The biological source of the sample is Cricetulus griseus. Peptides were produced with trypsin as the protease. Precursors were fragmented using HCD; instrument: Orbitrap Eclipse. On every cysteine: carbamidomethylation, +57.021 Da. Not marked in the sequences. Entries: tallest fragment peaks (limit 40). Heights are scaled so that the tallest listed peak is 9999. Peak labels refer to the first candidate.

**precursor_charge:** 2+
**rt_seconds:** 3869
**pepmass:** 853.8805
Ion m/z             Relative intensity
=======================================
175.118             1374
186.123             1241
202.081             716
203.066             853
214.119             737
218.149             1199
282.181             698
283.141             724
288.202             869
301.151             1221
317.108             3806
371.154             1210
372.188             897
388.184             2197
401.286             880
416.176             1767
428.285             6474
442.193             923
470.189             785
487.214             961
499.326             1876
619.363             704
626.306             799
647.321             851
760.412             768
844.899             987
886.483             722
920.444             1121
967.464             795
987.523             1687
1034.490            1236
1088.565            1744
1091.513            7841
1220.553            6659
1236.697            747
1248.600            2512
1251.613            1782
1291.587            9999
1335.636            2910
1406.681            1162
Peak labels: y1+ +R at 175.118; y2+ +L at 288.202; y3+ +L at 401.286; y6+ +TEE at 760.412; y7+ +C at 920.444; y8+ +N at 1034.490; y9+ +G at 1091.513; y10+ +E at 1220.553; y11+ +A at 1291.587; b2+ +SD at 203.066; b3+ +N at 317.108; b4+ +V at 416.176; b5+ +A at 487.214; b5-NH3+ at 470.189; a4+ at 388.184; int. NV-CO at 186.123; int. NV at 214.119
Best match: SDNVAEGNCTEELLR [0.99]
Modifications: only the fixed ones
Calculated mass: 1705.7577 Da
Backbone bonds with an ion: 11 of 14
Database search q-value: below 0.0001